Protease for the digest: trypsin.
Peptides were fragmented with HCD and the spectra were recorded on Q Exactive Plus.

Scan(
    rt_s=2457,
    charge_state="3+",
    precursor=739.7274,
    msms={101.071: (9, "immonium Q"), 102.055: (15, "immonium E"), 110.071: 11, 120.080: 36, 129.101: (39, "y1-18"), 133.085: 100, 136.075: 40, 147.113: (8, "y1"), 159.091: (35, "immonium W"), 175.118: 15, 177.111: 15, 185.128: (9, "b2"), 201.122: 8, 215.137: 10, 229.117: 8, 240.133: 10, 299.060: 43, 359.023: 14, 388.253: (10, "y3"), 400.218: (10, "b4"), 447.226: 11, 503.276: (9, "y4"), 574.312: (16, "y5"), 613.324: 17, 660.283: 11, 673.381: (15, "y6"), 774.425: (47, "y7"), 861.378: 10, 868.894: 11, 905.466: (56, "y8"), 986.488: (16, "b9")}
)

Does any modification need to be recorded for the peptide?
Modifications to report: none.

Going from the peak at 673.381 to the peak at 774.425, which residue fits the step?
The match is threonine (T): gap 101.044, residue mass 101.048.

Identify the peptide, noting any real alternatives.
LASQLTGWELNVMTVADLQK
Probability correct: 0.99

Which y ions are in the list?
y1, y3, y4, y5, y6, y7 and y8.

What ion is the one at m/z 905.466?
m/z: 905.466 | Ion: y8 | Description: the last 8 residues (MTVADLQK), charge 1+